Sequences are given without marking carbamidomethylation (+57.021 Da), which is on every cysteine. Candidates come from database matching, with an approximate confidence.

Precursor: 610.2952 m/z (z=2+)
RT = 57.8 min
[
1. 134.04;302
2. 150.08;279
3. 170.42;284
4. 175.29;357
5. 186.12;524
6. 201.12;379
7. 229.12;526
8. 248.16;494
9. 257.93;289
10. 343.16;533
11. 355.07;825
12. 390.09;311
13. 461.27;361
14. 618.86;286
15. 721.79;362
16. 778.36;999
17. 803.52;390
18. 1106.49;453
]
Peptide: LDNVSDDNVTK
Probability correct: 99%
Modified residues: none
Elemental formula: C49H82N14O22
Calculated monoisotopic mass: 1218.5728 Da
Precursor error: +2.5 ppm
Share of listed intensity explained: 47%
Neutral mass: 1218.576 Da
Order not fixed by the main ion series: S5-D7, N8-V9, T10-K11
Assignments:
y7 778.36
b3 343.16
b2 229.12
y2 248.16
y10 1106.49
a2 201.12
y4 461.27

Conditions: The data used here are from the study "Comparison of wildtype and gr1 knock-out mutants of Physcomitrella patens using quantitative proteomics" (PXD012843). Sample species: Physcomitrium patens. The sample: material: protonema; treatment: low light; mixed genotypes: wild type background (plastid roGFP2 sensor line) and gr1 knockout. Enzymatic digestion was performed using trypsin. Instrument: Q Exactive (fragmentation by HCD).